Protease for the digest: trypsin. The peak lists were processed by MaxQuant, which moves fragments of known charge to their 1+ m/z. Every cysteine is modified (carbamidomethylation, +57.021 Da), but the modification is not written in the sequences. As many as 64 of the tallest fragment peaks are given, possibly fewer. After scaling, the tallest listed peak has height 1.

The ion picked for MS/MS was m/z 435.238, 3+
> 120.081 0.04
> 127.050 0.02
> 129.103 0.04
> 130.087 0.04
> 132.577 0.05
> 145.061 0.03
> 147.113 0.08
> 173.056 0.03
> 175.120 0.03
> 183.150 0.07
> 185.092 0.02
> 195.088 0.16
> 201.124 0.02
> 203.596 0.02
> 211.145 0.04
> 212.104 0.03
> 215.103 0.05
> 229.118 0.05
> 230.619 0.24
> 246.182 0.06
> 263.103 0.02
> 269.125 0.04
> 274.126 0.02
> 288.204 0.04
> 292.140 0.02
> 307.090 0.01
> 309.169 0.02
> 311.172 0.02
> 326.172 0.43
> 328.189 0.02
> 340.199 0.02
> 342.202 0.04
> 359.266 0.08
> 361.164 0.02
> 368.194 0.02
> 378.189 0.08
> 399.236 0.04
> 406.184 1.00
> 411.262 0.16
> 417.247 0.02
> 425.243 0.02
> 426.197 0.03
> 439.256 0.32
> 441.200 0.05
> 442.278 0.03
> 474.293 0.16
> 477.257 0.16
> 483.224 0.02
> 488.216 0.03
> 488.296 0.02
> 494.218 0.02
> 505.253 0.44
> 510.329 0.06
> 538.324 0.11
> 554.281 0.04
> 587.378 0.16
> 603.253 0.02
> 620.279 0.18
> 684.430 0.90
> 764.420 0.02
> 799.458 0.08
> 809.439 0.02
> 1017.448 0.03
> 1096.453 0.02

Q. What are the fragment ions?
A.
| m/z | ion |
|---|---|
| 406.184 | b4 |
| 684.430 | y6 |
| 505.253 | b5 |
| 326.172 | int DPL |
| 439.256 | int PLDL |
| 620.279 | b6 |
| 477.257 | a5 |
| 195.088 | b2 |
| 587.378 | y5 |
| 474.293 | y4 |
| 538.324 | int PLDLV |
| 378.189 | a4 |
| 147.113 | y1 |
| 799.458 | y7 |
| 359.266 | y3 |
| 183.150 | int PL-CO |
| 246.182 | y2 |
| 215.103 | int VD |
| 229.118 | int LD |
| 441.200 | int DPLD |
| 269.125 | int GPN |
| 211.145 | int PL |
| 129.103 | y1-H2O |
| 342.202 | int LDL |
| 130.087 | y1-NH3 |
| 212.104 | int PN |
| 426.197 | int PNVD |
| 201.124 | int LD-CO |
| 311.172 | int PNV |
| 603.253 | b6-NH3 |
| 328.189 | int DLV |
| 292.140 | b3 |
| 368.194 | int GPNV |
| 203.596 | b4++ |
| 425.243 | int VDPL |

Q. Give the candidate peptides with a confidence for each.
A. HGPNVDPLDLVK
P(correct): 99%

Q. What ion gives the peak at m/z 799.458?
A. m/z 799.458 is labelled y7, which refers to the last 7 residues (DPLDLVK), charge 1+.

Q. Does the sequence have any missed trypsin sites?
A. No missed cleavages.

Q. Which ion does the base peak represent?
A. What appears at m/z 406.184 is b4, namely the first 4 residues (HGPN), charge 1+.

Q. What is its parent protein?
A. Glutathione peroxidase (SFRICE_008871, A0A2H1X308, Spodoptera frugiperda), residues 206 to 217 (not unique: other genes encoding it, 2).